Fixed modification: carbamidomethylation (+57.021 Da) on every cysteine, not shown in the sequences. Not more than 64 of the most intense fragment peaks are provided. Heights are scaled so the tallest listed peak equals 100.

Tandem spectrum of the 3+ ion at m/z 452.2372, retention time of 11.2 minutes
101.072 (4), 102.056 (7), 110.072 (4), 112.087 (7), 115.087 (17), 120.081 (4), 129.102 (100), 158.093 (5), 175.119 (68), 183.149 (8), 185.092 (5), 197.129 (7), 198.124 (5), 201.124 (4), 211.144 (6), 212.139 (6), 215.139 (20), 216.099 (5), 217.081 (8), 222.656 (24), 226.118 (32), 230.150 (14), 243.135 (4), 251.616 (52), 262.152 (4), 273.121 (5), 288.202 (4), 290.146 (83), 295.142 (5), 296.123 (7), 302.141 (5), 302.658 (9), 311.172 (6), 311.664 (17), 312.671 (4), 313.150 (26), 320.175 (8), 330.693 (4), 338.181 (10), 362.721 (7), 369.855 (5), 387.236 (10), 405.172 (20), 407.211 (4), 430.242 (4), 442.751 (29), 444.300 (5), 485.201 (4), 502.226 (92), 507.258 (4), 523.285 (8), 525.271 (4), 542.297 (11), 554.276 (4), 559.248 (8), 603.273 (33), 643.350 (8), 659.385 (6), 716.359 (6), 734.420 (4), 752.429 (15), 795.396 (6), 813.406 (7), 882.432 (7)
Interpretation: TKPQSPLTPDDR (98%)
Mods: none | Molecular formula: C57H95N17O21 | Theoretical neutral mass: 1353.6888 Da | Cleavages seen: 8 of 11 | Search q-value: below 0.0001 | Taxon: Myxococcus xanthus
Fragment matches: [(101.07, "imm Q"), (112.09, "imm R-NH3"), (158.09, "y1-NH3"), (175.12, "y1"), (183.15, "PL-CO internal"), (185.09, "SP internal"), (197.13, "LT-H2O internal"), (198.12, "PQ-CO internal"), (211.14, "PL internal"), (212.14, "b2-H2O"), (215.14, "LT internal"), (216.10, "QS internal"), (226.12, "PQ internal"), (230.15, "b2"), (251.62, "y4++"), (273.12, "y2-NH3"), (290.15, "y2"), (295.14, "PQS-H2O internal"), (302.14, "y5++"), (311.17, "b6-H2O++"), (311.66, "b6-NH3++"), (313.15, "PQS internal"), (320.18, "b6++"), (405.17, "y3"), (407.21, "y7++"), (485.20, "y4-NH3"), (502.23, "y4"), (523.29, "PQSPL internal"), (525.27, "b5-NH3"), (542.30, "b5"), (554.28, "y10-H2O++"), (603.27, "y5"), (716.36, "y6"), (734.42, "b7-H2O"), (752.43, "b7"), (795.40, "y7-H2O"), (813.41, "y7"), (882.43, "y8-H2O")]

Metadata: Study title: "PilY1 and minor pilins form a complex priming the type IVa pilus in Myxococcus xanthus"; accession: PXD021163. Organism: Myxococcus xanthus DK 1622. The sample: strain: DK1622 derivative. Proteolysis: trypsin. Spectra from Q Exactive.